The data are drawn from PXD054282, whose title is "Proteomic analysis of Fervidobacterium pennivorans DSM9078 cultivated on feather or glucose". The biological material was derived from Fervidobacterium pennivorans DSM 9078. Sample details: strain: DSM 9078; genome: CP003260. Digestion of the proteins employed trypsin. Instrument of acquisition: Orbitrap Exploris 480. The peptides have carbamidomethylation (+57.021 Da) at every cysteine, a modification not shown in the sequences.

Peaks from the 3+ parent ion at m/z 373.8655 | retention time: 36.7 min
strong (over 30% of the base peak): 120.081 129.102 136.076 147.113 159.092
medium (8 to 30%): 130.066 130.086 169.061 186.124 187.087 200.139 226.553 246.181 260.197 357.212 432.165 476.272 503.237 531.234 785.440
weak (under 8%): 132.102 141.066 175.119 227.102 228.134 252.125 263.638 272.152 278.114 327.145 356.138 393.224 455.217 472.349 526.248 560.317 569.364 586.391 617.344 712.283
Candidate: CRDVLDTLK
Confidence: 0.99
PTMs: only the fixed ones
Molecular formula: C46H82N14O16S
Theoretical neutral mass: 1118.5754 Da
Precursor error: -0.6 ppm
Matched intensity: 42%
From protein: Cellobiose phosphorylase (Ferpe_0816, H9UBN9)
Position in protein: 521-529
Precursor neutral mass: 1118.575 Da
Residues whose order the peaks leave open: C1-D3, D6-T7
Fragment assignments: y1-H2O = 129.102, y1-NH3 = 130.086, y1 = 147.113, y2 = 260.197, y7-H2O++ = 393.224, b3 = 432.165, y4 = 476.272, a4 = 503.237, b4 = 531.234, y7-H2O = 785.440